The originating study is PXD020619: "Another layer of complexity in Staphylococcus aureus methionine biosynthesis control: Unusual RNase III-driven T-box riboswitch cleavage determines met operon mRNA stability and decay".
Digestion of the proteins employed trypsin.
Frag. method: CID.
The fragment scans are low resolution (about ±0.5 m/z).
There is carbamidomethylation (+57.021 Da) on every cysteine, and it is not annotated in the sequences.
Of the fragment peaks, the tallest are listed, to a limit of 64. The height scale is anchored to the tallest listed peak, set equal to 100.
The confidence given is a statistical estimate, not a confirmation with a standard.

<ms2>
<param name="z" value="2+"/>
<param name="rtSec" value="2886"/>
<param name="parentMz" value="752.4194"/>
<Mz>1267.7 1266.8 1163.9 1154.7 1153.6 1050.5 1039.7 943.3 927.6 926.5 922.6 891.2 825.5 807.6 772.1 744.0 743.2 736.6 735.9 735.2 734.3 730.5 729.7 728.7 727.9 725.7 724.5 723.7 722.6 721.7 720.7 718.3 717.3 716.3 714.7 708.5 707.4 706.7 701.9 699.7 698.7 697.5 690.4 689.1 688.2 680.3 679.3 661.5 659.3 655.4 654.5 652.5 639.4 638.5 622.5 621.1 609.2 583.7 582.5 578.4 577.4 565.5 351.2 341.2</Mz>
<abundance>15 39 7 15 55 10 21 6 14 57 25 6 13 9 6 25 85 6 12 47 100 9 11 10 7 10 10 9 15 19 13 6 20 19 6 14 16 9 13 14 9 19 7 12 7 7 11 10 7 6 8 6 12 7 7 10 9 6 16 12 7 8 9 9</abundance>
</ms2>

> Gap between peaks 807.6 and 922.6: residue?
It works out to 115.0, which fits aspartate (D) (residue mass 115.0).

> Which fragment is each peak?
y3 +GEK(+8.01) = 341.2, y5 +QL = 582.5, y6 +D = 697.5, y7 +Q = 825.5, y8 +T = 926.5, y9 +L = 1039.7, y10 +N = 1153.6, y10 2+ = 577.4, y11 +L = 1266.8, b3 +TK(+8.01)L = 351.2, b5 +NL = 578.4, b7 +TQ = 807.6, b8 +D = 922.6, b10 +QL = 1163.9, y5-NH3 = 565.5, b6-H2O = 661.5, precursor-H2O 2+ = 743.2, y8 13C = 927.6, y10 13C = 1154.7, y11 13C = 1267.7

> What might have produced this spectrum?
TK(+8.01)LNLTQDQLGEK(+8.01)
How sure: 0.99

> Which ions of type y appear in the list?
y3, y5, y6, y7, y8, y9, y10 and y11.